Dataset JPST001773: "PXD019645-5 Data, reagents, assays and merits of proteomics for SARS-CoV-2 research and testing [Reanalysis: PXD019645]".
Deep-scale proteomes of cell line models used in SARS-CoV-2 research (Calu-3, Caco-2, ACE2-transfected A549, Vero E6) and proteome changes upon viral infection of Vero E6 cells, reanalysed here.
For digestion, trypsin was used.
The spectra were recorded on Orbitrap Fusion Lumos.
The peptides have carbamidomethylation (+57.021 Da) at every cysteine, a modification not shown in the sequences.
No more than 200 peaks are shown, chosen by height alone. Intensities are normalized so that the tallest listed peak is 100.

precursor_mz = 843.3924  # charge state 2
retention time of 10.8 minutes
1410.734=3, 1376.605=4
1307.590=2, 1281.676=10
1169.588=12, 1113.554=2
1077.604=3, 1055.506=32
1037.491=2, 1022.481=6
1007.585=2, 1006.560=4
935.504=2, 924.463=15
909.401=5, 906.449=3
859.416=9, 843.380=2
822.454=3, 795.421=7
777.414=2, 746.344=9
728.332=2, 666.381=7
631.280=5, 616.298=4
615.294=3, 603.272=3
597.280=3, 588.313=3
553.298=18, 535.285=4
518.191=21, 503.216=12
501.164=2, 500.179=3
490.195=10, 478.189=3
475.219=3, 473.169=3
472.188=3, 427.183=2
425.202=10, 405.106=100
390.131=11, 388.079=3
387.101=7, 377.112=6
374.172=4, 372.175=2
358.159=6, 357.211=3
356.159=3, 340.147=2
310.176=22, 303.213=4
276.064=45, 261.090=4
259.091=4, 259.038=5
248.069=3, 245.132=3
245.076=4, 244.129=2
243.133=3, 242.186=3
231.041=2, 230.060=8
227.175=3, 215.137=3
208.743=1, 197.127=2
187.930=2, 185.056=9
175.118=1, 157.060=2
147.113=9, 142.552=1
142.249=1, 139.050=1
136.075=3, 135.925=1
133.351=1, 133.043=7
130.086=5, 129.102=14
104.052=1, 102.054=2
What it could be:
#1 CDEILMEEIKDYK, almost certain
Modifications: only the fixed ones
Monoisotopic mass: 1684.7688 Da
Precursor error: +0.9 ppm
Explained intensity: 73%
Neutral mass: 1684.770 Da
Peak labels: 147.113 [y1], 310.176 [y2], 425.202 [y3], 553.298 [y4], 666.381 [y5], 795.421 [y6], 924.463 [y7], 1055.506 [y8], 1281.676 [y10], 276.064 [b2], 405.106 [b3], 518.191 [b4], 631.280 [b5], 1376.605 [b11], 129.102 [y1-H2O], 130.086 [y1-NH3], 535.285 [y4-H2O], 777.414 [y6-H2O], 906.449 [y7-H2O], 1037.491 [y8-H2O], 500.179 [b4-H2O], 133.043 [a1], 248.069 [a2], 377.112 [a3], 490.195 [a4], 215.137 [int(EI-CO)], 227.175 [int(IL)], 242.186 [int(IK)], 243.133 [int(EI)], 244.129 [int(KD)], 245.076 [int(DE)], 245.132 [int(LM)], 259.091 [int(EE)], 261.090 [int(ME)], 357.211 [int(IKD)], 358.159 [int(DEI)], 372.175 [int(EEI)], 374.172 [int(LME)], 390.131 [int(MEE)], 503.216 [int(LMEE)], 102.054 [E immonium], 104.052 [M immonium], 136.075 [Y immonium]